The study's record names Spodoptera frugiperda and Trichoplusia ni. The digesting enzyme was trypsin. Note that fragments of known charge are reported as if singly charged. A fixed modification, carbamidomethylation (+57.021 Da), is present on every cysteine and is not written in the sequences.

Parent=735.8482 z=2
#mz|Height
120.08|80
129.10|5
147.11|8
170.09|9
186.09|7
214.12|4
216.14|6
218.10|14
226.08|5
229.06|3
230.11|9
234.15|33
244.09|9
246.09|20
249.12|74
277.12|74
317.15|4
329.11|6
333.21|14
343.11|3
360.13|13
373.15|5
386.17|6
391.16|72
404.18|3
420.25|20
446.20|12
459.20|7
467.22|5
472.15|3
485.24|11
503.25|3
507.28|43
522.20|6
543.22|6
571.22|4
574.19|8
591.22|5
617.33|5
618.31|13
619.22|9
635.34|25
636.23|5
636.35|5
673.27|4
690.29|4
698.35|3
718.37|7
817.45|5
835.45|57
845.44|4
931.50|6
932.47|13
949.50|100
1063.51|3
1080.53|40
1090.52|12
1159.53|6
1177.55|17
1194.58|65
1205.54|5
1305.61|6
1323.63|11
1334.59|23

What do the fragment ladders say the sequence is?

Neutral mass 1469.682 Da (precursor m/z 735.8482, 2+).

Start at 19.018 (water plus a proton) and follow the y series from the C-terminus:
y1 147.11: +128.09 = K
y2 234.15: +87.04 = S
y3 333.21: +99.06 = V
y4 420.25: +87.04 = S
y5 507.28: +87.03 = S
y6 635.34: +128.06 = Q
y8 835.45: +200.11 = a gap consistent with L/I + S, or T + V
y9 949.50: +114.05 = N
y10 1080.53: +131.03 = M
y11 1194.58: +114.05 = N
y12 1323.63: +129.05 = E
Beyond the last y ion, up to the whole peptide (MH+): 147.06 = F

For the b series, read from the N-terminus and start from a proton (1.007):
b2 277.12: +276.11 = a gap consistent with E + F
b3 391.16: +114.04 = N
b4 522.20: +131.04 = M

Reading, N- to C-terminus: FENMN{200.11}QSSVSK (unresolved stretches are given as masses).

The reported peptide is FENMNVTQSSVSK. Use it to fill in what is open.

VT accounts for the 200.11 gap (calc. 200.116).
The whole peptide comes to 1469.682 Da, against 1469.682 measured.

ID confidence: secure
Annotated peaks:
mz,ion
120.08,imm(F)
129.10,y1-H2O
147.11,y1
214.12,internal NV
216.14,y2-H2O
218.10,internal NM-CO
226.08,internal EN-H2O
230.11,internal TQ
234.15,y2
244.09,internal EN
246.09,internal NM
249.12,a2
277.12,b2
317.15,internal TQS
333.21,y3
360.13,internal NMN
373.15,b3-H2O
391.16,b3
404.18,internal TQSS
420.25,y4
446.20,internal MNVT
459.20,internal NMNV
507.28,y5
522.20,b4
617.33,y6-H2O
618.31,y6-NH3
619.22,b5-NH3
635.34,y6
718.37,y7-H2O
835.45,y8
932.47,y9-NH3
949.50,y9
1063.51,y10-NH3
1080.53,y10
1177.55,y11-NH3
1194.58,y11
1305.61,y12-H2O
1323.63,y12